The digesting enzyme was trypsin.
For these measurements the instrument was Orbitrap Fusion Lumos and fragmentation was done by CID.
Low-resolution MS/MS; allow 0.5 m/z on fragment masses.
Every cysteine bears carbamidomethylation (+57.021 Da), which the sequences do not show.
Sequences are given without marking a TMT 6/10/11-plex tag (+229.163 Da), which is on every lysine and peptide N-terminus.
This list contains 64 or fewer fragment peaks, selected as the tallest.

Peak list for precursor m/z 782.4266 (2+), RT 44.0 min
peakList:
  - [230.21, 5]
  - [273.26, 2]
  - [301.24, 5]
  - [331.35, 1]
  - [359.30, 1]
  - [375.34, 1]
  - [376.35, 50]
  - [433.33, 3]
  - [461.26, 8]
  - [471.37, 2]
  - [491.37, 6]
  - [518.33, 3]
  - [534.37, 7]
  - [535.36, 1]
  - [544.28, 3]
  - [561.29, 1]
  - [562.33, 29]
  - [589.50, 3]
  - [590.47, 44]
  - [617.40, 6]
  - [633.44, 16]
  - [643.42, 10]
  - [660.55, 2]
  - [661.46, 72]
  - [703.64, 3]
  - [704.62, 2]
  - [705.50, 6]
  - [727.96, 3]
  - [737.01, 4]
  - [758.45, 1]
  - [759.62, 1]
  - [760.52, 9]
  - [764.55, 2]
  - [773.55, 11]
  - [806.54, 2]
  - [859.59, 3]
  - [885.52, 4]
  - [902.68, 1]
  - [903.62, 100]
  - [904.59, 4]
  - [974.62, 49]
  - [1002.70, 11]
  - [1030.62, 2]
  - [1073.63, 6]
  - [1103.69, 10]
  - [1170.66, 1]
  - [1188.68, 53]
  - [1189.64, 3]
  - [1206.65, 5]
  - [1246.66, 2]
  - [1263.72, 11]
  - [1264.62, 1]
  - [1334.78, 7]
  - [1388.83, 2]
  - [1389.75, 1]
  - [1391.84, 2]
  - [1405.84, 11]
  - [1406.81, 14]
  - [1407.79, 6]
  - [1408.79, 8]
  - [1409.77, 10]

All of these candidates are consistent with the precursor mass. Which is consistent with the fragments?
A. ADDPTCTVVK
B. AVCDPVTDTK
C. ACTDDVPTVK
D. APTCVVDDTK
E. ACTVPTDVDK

Candidate E. How many b and y ions does each candidate match? 4 for A, 4 for B, 8 for C, 6 for D and 18 for E.

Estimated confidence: 0.99
Explained peaks: y1 376.35, y2 491.37, y3 590.47, y4 705.50, y5 806.54, y6 903.62, y7 1002.70, y8 1103.69, y9 1263.72, b1 301.24, b2 461.26, b3 562.33, b4 661.46, b5 758.45, b6 859.59, b7 974.62, b8 1073.63, b9 1188.68, y6-H2O 885.52, b3-H2O 544.28, b4-H2O 643.42, b9-H2O 1170.66, a1 273.26, a2 433.33, a3 534.37, a4 633.44, precursor-H2O++ 773.55, y6 13C 904.59, b9 13C 1189.64, y9 13C 1264.62